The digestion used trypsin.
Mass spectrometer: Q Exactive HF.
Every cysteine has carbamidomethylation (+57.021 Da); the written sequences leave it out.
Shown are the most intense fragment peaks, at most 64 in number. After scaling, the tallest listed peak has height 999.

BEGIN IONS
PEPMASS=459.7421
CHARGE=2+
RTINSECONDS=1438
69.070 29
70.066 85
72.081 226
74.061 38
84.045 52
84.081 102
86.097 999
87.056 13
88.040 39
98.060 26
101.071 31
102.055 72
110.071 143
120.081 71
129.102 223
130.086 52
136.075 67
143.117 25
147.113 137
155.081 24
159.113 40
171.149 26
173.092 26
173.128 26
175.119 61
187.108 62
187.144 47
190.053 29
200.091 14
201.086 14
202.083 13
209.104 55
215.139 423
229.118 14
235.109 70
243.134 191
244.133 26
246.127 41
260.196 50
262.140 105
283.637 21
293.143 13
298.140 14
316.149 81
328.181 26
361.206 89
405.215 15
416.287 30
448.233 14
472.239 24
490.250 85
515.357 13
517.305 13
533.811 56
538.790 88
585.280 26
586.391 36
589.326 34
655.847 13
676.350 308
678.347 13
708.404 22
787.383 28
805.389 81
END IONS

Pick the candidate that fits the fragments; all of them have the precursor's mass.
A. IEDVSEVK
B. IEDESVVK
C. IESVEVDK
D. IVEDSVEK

C. How many b and y ions match? 4 for A, 4 for B, 7 for C and 2 for D.

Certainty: 0.99
Annotated peaks: 72.081 = immonium V; 84.045 = immonium E-H2O; 84.081 = immonium K-NH3; 86.097 = immonium L/I; 88.040 = immonium D; 102.055 = immonium E; 129.102 = y1-H2O; 130.086 = y1-NH3; 147.113 = y1; 159.113 = internal-SV-CO; 187.108 = internal-SV; 215.139 = a2; 229.118 = internal-VE; 243.134 = b2; 262.140 = y2; 298.140 = internal-ESV-H2O; 316.149 = internal-ESV; 361.206 = y3; 472.239 = y4-H2O; 490.250 = y4; 676.350 = y6; 787.383 = y7-H2O; 805.389 = y7